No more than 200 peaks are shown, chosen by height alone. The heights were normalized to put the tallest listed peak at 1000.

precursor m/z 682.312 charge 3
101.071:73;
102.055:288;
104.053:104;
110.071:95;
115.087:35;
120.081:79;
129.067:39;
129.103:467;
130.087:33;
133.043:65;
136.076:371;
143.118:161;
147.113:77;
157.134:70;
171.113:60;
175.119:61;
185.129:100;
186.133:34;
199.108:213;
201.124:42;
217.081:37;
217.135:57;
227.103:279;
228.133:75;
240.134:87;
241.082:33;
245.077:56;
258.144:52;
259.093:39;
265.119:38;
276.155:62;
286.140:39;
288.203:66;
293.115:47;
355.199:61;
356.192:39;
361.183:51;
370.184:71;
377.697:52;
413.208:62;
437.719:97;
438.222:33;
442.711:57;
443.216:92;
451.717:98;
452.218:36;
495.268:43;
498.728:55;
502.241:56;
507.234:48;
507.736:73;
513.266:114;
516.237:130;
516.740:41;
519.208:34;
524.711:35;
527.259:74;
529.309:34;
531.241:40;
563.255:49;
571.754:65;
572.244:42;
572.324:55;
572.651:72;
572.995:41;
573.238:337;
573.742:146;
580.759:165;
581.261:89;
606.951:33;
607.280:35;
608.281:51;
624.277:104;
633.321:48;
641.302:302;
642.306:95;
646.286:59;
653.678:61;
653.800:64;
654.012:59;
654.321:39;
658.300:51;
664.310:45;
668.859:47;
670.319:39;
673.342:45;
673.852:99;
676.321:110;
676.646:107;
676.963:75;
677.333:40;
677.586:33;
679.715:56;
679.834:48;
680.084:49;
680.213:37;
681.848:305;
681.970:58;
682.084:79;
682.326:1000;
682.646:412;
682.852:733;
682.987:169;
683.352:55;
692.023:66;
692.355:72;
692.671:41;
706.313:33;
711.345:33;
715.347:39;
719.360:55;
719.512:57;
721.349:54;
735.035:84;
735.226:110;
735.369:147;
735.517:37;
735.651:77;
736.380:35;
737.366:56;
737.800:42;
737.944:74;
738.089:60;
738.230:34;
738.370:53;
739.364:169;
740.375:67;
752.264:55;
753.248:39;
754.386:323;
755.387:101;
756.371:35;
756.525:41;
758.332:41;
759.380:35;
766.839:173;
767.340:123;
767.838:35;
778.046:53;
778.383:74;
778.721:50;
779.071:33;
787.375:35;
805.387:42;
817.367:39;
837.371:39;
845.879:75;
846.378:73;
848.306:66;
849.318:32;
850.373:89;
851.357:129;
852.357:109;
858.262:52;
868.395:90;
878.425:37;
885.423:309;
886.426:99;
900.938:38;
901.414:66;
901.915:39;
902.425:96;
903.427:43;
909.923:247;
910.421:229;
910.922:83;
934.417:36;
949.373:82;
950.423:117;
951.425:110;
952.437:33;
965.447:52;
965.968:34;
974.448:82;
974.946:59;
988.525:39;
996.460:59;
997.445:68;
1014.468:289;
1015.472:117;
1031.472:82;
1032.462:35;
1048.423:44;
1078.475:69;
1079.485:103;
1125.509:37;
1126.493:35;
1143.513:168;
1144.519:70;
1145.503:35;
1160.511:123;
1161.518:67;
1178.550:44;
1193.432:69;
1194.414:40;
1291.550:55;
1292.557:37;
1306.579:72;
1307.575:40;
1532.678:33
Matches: {"PEKGTPEYEEMINNHEK": 0.99}
PTMs: none
Formula: C87H133N23O32S
Monoisotopic mass: 2043.9208 Da
Explained intensity: 49%
Backbone bonds with an ion: 15 of 16
Observed mass: 2043.914 Da
Fragment assignments: 147.113 [y1]; 276.155 [y2]; 413.208 [y3]; 527.259 [y4]; 641.302 [y5]; 754.386 [y6]; 377.697 [y6++]; 885.423 [y7]; 443.216 [y7++]; 1014.468 [y8]; 507.736 [y8++]; 1143.513 [y9]; 1306.579 [y10]; 1532.678 [y12]; 766.839 [y12++]; 817.367 [y13++]; 845.879 [y14++]; 909.923 [y15++]; 606.951 [y15+++]; 974.448 [y16++]; 227.103 [b2]; 355.199 [b3]; 513.266 [b5]; 739.364 [b7]; 370.184 [b7++]; 902.425 [b8]; 451.717 [b8++]; 1031.472 [b9]; 516.237 [b9++]; 1160.511 [b10]; 580.759 [b10++]; 1291.550 [b11]; 646.286 [b11++]; 129.103 [y1-H2O]; 130.087 [y1-NH3]; 258.144 [y2-H2O]; 624.277 [y5-NH3]; 737.366 [y6-NH3]; 868.395 [y7-NH3]; 996.460 [y8-H2O]; 997.445 [y8-NH3]; 498.728 [y8-H2O++]; 1125.509 [y9-H2O]; 1126.493 [y9-NH3]; 563.255 [y9-H2O++]; 758.332 [y12-NH3++]; 837.371 [y14-NH3++]; 901.414 [y15-NH3++]; 965.447 [y16-H2O++]; 721.349 [b7-H2O]; 361.183 [b7-H2O++]; 442.711 [b8-H2O++]; 507.234 [b9-H2O++]; 571.754 [b10-H2O++]; 572.244 [b10-NH3++]; 199.108 [a2]; 676.321 [precursor-H2O+++]; 676.646 [precursor-NH3+++]; 228.133 [internal-IN]; 241.082 [internal-EE-H2O]; 259.093 [internal-EE]; 265.119 [internal-EY-CO]; 293.115 [internal-EY]; 519.208 [internal-PEYE]; 102.055 [imm E]; 104.053 [imm M]; 110.071 [imm H]; 136.076 [imm Y]; 452.218 [b8++ isotope]; 516.740 [b9++ isotope]; 581.261 [b10++ isotope]; 607.280 [y15+++ isotope]; 642.306 [y5 isotope]; 755.387 [y6 isotope]; 767.340 [y12++ isotope]; 767.838 [y12++ 2nd isotope]; 846.378 [y14++ isotope]; 886.426 [y7 isotope]; 901.915 [y15-NH3++ isotope]; 903.427 [b8 isotope]; 910.421 [y15++ isotope]; 910.922 [y15++ 2nd isotope]; 974.946 [y16++ isotope]; 1015.472 [y8 isotope]; 1144.519 [y9 isotope]; 1161.518 [b10 isotope]; 1292.557 [b11 isotope]; 1307.575 [y10 isotope]

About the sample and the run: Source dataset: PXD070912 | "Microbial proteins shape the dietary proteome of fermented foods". Experimental condition: material: tempeh; extract: SDS lysate, S-Trap tryptic peptides. Enzyme used for proteolysis: trypsin. Instrument: Orbitrap Exploris 480 (fragmentation by HCD).